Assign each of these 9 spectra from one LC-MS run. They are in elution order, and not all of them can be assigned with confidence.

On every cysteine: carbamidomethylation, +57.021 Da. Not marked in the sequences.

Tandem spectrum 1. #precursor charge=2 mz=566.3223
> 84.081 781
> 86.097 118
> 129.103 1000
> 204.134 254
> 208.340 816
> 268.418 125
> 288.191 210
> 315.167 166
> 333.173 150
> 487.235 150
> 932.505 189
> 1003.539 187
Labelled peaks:
84.081 imm(K-NH3)
86.097 imm(L/I)
129.103 y1-H2O
204.134 y2
315.167 y3-H2O
333.173 y3
932.505 y9
1003.539 y10
Best match: KAGQTVTIEGK
Reliability: 0.90
Share of listed intensity explained: 69%; From protein: Succinate--CoA ligase [ADP-forming] subunit alpha (sucD, A0A9R0U686); Location: 43-53

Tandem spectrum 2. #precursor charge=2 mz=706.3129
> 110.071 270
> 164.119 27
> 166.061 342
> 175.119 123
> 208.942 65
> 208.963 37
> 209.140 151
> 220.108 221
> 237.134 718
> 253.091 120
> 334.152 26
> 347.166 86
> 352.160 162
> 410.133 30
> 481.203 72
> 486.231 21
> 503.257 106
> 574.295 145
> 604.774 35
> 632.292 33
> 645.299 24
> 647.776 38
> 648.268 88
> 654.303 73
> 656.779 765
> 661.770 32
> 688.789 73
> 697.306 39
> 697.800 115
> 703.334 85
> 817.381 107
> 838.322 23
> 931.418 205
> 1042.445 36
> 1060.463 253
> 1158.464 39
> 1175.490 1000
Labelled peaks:
110.071 imm(H)
175.119 y1
209.140 a2
237.134 b2
253.091 int. HD
334.152 b3-H2O
347.166 y3
352.160 b3
481.203 b4
486.231 y5-NH3
503.257 y5
574.295 y6
647.776 y12-H2O++
648.268 y12-NH3++
656.779 y12++
697.306 prec-H2O++
697.800 prec-NH3++
703.334 y7
817.381 y8
838.322 b7
931.418 y9
1042.445 y10-H2O
1060.463 y10
1158.464 y11-NH3
1175.490 y11
Best match: VHDENNEAGVGDR
Reliability: 0.99
Share of listed intensity explained: 83%; From protein: Small ribosomal subunit protein uS17 (rpsQ, A0A9R0U646); Location: 55-67

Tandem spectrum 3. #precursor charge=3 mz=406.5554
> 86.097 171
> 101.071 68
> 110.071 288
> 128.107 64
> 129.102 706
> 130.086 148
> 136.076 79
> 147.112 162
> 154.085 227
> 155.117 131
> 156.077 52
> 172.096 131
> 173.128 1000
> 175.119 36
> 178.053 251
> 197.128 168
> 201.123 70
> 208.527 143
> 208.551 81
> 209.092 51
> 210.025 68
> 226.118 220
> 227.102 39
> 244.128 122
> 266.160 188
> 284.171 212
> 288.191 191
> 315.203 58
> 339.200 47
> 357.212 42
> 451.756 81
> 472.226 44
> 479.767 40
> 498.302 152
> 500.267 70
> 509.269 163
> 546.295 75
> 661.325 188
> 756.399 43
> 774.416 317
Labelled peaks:
86.097 imm(L/I)
110.071 imm(H)
129.102 y1-H2O
130.086 y1-NH3
136.076 imm(Y)
147.112 y1
173.128 a2
201.123 b2
244.128 int. DK
266.160 y2-H2O
284.171 y2
357.212 int. DKL
451.756 y7++
500.267 y8-H2O++
509.269 y8++
546.295 y4
661.325 y5
756.399 y6-H2O
774.416 y6
Best match: TVDKLDYVHK
Reliability: 0.99
Share of listed intensity explained: 65%; From protein: Elongation factor G (fusA, A0A9R0NRC4); Location: 492-501

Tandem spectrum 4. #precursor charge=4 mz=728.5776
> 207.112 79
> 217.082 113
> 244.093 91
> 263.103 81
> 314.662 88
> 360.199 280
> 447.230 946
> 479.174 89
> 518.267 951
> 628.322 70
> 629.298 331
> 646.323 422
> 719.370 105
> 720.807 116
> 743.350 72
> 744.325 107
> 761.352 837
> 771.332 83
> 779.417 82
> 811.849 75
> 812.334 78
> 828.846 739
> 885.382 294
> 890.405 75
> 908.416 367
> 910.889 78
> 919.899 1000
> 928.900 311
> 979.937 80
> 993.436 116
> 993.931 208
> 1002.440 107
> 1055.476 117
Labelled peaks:
217.082 b2
244.093 int. QD
263.103 int. DF
314.662 y6-H2O++
360.199 y3
447.230 y4
479.174 b4
518.267 y5
628.322 y6-H2O
629.298 y6-NH3
646.323 y6
743.350 y7-H2O
744.325 y7-NH3
761.352 y7
771.332 b14++
828.846 b15++
885.382 b16++
890.405 y16++
908.416 y8
919.899 b17-H2O++
928.900 b17++
993.436 b18-H2O++
993.931 b18-NH3++
1002.440 b18++
1055.476 y9
Best match: TDFDLTTHSNHSGQDLSFFDQASGQR
Reliability: 0.99
Share of listed intensity explained: 92%; From protein: Glycine--tRNA ligase (glyQS, A0A9R0P2W5); Location: 291-316

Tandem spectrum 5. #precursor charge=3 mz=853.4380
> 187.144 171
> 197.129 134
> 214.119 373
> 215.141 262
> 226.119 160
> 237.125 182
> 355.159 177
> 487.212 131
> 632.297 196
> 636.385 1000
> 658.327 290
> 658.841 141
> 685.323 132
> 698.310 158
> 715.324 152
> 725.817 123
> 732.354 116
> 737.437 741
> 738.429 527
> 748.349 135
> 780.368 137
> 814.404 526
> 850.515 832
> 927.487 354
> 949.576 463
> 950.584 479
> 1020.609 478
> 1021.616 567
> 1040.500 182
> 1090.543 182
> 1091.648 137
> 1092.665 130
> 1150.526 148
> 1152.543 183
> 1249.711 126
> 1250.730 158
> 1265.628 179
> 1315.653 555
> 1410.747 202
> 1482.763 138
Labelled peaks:
214.119 b3
487.212 b6
636.385 y6
737.437 y7
850.515 y8
949.576 y9
950.584 y9 isotope
1020.609 y10
1021.616 y10 isotope
1091.648 y11
1249.711 y13
Best match: AAASGELTETFACGTAAVITPVGHVK
Reliability: 0.90
Share of listed intensity explained: 47%; From protein: Branched-chain-amino-acid aminotransferase (RAM_11100, A0A9R0U7N7); Location: 268-293

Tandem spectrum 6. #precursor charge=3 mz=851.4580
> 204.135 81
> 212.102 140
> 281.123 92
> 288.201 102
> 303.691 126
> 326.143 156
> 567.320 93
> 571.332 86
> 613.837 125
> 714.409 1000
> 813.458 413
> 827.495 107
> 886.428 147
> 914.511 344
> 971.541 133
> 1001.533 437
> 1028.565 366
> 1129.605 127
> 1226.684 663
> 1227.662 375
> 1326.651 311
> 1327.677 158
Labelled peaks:
212.102 int. PN
288.201 y2
326.143 int. PNN
567.320 b5
613.837 y12++
714.409 y6
813.458 b7
827.495 y7
914.511 b8
971.541 y9
1001.533 b9
1028.565 y10
1129.605 y11
Best match: RPDVVFVTSPNNPTGGSIPLSELR
Reliability: 0.90
Share of listed intensity explained: 63%; From protein: Histidinol-phosphate aminotransferase (hisC, A0A9R0U7L1); Location: 164-187

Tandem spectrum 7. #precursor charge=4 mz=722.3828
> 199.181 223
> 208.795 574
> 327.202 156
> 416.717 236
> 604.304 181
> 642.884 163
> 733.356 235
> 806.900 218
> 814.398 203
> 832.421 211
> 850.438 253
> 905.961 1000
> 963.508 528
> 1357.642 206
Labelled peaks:
416.717 b9-H2O++
604.304 y17+++
733.356 b8-H2O
806.900 y15++
814.398 y7
832.421 b9-H2O
850.438 b9
905.961 y17++
963.508 b10
1357.642 y12
Best match: SPHGTVATVLLPTGVVTELAEHAWSGTR
Reliability: 0.60

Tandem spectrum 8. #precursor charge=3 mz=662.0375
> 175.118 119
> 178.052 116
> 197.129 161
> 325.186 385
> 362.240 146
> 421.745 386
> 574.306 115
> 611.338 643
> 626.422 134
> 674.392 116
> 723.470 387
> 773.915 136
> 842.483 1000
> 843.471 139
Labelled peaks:
175.118 y1
325.186 b3
421.745 y9++
674.392 y7
773.915 y16++
842.483 y9
Best match: NPLITLNAFSAPAGSLGGKR
Reliability: 0.90
Share of listed intensity explained: 54%; From protein: Peptidase M48 domain-containing protein (RAM_16055, A0A9R0U8F4); Location: 214-233

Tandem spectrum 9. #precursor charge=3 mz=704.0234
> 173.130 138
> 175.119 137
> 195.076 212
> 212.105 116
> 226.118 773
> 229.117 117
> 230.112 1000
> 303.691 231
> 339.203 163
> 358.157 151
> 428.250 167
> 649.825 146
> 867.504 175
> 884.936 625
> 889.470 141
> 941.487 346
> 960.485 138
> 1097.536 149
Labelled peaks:
175.119 y1
212.105 b2-H2O
230.112 b2
358.157 int. IDE
960.485 y8
1097.536 y9
Best match: TQIDELLAEHAQGWTLER
Reliability: 0.90
Share of listed intensity explained: 34%; From protein: Transcription antitermination protein NusB (nusB, A0A9R0U841); Location: 69-86

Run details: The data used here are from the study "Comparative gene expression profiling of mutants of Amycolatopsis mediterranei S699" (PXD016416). Sample species: Amycolatopsis mediterranei S699. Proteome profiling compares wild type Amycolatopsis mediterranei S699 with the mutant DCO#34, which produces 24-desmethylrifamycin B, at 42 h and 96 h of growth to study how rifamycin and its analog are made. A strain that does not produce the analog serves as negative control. Experimental condition: material: cells. The proteins had been digested by trypsin. Mass spectrometer used: Q Exactive.